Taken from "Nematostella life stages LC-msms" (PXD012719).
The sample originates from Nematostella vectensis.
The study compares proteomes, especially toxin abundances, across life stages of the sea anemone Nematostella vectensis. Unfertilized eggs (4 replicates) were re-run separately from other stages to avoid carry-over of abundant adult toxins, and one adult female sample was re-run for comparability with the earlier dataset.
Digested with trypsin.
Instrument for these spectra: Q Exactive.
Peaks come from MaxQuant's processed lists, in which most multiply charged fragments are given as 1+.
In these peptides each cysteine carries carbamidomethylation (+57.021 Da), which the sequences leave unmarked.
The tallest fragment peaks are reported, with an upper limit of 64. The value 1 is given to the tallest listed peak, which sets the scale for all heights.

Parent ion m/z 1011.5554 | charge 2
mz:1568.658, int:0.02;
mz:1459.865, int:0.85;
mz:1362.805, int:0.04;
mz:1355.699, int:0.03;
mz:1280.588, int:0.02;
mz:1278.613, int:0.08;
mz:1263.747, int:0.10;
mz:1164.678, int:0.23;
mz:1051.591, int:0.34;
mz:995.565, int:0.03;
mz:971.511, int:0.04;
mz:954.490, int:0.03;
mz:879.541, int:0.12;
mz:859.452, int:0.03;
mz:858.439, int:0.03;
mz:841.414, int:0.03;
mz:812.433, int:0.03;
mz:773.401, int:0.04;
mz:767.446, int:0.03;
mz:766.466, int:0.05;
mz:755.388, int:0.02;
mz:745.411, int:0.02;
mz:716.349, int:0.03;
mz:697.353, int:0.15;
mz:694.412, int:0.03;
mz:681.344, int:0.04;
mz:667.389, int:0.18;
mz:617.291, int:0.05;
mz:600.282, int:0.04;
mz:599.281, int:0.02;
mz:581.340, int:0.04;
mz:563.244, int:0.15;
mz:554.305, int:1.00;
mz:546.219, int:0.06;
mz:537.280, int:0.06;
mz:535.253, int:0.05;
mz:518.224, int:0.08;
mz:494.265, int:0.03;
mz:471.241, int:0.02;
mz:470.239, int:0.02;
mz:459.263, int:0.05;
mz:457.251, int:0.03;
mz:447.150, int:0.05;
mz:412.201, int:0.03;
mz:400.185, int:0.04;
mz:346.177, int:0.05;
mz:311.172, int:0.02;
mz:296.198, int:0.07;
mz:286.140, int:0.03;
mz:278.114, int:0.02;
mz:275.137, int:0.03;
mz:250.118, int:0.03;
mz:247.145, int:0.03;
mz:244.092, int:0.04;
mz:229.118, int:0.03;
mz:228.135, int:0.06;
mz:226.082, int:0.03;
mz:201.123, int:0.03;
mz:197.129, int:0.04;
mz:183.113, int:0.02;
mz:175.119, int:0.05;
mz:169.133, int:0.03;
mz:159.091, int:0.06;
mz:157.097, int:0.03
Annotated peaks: 157.097 is b(2), 169.133 is internal PV-CO, 175.119 is y(1), 197.129 is internal PV, 201.123 is internal VE-CO, 226.082 is internal EN-H2O, 229.118 is internal VE, 244.092 is internal EN, 250.118 is internal NY-CO, 278.114 is internal NY, 286.140 is b(3), 296.198 is internal PVV, 400.185 is b(4), 457.251 is y(4), 459.263 is internal YPVV, 535.253 is a(5), 537.280 is y(5)-NH3, 546.219 is b(5)-NH3, 554.305 is y(5), 563.244 is b(5), 667.389 is y(6), 766.466 is y(7), 841.414 is b(8)-NH3, 858.439 is b(8), 879.541 is y(8), 954.490 is b(9)-NH3, 971.511 is b(9), 1051.591 is y(10), 1164.678 is y(11), 1263.747 is y(12), 1362.805 is y(13), 1459.865 is y(14)
Rank 1: GVENYPVVLGDLVLPPNAR
Est. probability: 99%
Next best: none close
PTMs: none
Formula: C92H148N24O27
Calculated mass: 2021.0946 Da
Precursor mass error: +0.8 ppm
Matched intensity: 76%
Bonds covered: 14 of 18
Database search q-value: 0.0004
Source protein: Uncharacterized protein (NEMVEDRAFT_v1g243536, A7S8C5)
Precursor neutral mass: 2021.096 Da
Residues whose order the peaks leave open: G1-V2, G10-D11, P16-A18